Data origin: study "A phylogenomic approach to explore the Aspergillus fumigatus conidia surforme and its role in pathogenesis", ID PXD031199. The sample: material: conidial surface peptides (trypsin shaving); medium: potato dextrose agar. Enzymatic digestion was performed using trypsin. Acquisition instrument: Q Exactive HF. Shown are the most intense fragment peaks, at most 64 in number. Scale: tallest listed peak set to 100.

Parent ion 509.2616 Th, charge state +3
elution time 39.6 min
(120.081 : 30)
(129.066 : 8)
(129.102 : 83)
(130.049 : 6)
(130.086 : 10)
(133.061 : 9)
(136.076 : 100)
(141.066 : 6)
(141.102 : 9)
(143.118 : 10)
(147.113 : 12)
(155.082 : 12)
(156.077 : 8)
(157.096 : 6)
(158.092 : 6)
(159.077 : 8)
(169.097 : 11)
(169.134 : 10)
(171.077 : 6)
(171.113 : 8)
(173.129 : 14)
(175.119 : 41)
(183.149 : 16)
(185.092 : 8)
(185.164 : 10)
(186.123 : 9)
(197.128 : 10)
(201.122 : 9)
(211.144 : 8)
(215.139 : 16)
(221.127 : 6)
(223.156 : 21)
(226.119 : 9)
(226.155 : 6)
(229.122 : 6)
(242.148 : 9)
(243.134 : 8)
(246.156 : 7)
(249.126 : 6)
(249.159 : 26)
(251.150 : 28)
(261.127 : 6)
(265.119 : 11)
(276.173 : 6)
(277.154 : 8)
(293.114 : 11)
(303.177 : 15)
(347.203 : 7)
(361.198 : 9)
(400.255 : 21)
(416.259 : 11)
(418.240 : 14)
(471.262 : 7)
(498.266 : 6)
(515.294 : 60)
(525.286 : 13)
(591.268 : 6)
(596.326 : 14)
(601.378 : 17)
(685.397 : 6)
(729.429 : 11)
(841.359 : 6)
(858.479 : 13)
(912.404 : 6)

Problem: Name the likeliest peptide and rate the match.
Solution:
1) KFTGEYDAVPATAR, firm, 99%

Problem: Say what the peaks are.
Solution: 175.119 y1; 246.156 y2; 347.203 y3; 418.240 y4; 515.294 y5; 685.397 y7; 276.173 b2; 841.359 b7; 912.404 b8; 158.092 y1-NH3; 498.266 y5-NH3; 120.081 Imm-F; 136.076 Imm-Y

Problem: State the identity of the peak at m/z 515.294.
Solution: You are looking at y5 at m/z 515.294, which corresponds to the last 5 residues (PATAR), charge 1+.

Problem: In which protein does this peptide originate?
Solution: Aconitate hydratase, mitochondrial (acoA, Q4WLN1, Aspergillus fumigatus), residues 640 to 653; number of other genes with the same peptide: 5.